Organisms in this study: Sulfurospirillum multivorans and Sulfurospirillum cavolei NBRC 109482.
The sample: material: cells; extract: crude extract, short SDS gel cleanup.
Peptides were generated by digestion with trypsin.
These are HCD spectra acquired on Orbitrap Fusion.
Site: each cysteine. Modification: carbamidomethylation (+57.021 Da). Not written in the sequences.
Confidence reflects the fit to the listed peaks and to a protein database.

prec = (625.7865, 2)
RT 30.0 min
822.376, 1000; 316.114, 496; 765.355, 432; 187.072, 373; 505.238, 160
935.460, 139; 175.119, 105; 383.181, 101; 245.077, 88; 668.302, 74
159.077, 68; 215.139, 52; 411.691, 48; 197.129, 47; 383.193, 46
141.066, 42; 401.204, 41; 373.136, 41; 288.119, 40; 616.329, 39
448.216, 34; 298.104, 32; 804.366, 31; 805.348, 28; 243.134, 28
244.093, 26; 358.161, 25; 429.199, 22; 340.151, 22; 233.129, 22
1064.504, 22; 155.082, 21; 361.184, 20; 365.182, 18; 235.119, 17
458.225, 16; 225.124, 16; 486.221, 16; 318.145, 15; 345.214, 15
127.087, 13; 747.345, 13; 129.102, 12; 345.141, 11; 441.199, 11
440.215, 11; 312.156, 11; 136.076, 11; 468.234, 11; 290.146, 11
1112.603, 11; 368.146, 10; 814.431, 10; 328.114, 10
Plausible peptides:
#1 ADEIGPYGSADR - 0.99
Chemical formula: C52H79N15O21; Theoretical neutral mass: 1249.5575 Da; Matched intensity: 90%; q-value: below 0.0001; From protein: Fumarate reductase cytochrome b subunit (frdC, A0AA86AJF0); Residues: 149-160; Protein's organism: Sulfurospirillum multivorans; Observed mass: 1249.558 Da
Fragment annotation: 175.119 y1 +R, 290.146 y2 +D, 361.184 y3 +A, 448.216 y4 +S, 505.238 y5 +G, 668.302 y6 +Y, 765.355 y7 +P, 383.181 y7^2, 822.376 y8 +G, 411.691 y8^2, 935.460 y9 +I, 468.234 y9^2, 1064.504 y10 +E, 187.072 b2 +AD, 316.114 b3 +E, 429.199 b4 +I, 486.221 b5 +G, 747.345 y7-H2O, 804.366 y8-H2O, 805.348 y8-NH3, 298.104 b3-H2O, 159.077 a2, 288.119 a3, 401.204 a4, 458.225 a5, 127.087 internal GP-CO, 155.082 internal GP, 215.139 internal EI-CO, 225.124 internal EI-H2O, 243.134 internal EI, 245.077 internal DE, 318.145 internal GPY, 340.151 internal DEI-H2O, 358.161 internal DEI, 136.076 immonium Y